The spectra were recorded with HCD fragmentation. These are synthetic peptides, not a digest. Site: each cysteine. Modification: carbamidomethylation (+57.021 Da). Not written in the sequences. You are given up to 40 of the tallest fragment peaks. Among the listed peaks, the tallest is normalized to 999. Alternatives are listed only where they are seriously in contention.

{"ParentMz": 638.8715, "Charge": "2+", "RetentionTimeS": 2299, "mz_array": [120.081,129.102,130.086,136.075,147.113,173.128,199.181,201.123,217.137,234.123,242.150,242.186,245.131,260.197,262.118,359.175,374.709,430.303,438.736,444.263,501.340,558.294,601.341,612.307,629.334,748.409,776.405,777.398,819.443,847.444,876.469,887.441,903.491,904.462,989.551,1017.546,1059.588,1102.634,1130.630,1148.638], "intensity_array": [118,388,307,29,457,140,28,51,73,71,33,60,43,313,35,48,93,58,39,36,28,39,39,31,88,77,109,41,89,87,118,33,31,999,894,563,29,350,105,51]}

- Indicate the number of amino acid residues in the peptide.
  The peptide has 12 residues.

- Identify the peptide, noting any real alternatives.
  SLSRNAFAGLLK [0.99]

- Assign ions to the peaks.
  904.462 -> b9, 989.551 -> a10, 1017.546 -> b10, 147.113 -> y1, 129.102 -> y1-H2O, 1102.634 -> a11, 260.197 -> y2, 130.086 -> y1-NH3, 173.128 -> a2, 876.469 -> a9, 120.081 -> imm F, 776.405 -> b7, 1130.630 -> b11, 819.443 -> a8, 629.334 -> b6, 847.444 -> b8, 748.409 -> a7, 242.186 -> y2-H2O, 430.303 -> y4, 201.123 -> b2, 558.294 -> b5, 601.341 -> a6, 887.441 -> b9-NH3, 242.150 -> int(AGL), 612.307 -> b6-NH3, 1059.588 -> y10-NH3, 501.340 -> y5

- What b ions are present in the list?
  b2, b5, b6, b7, b8, b9, b10 and b11.

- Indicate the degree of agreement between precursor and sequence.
  Calculation gives m/z 638.8722, hence an error of -1.2 ppm.

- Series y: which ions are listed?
  y1, y2, y4 and y5.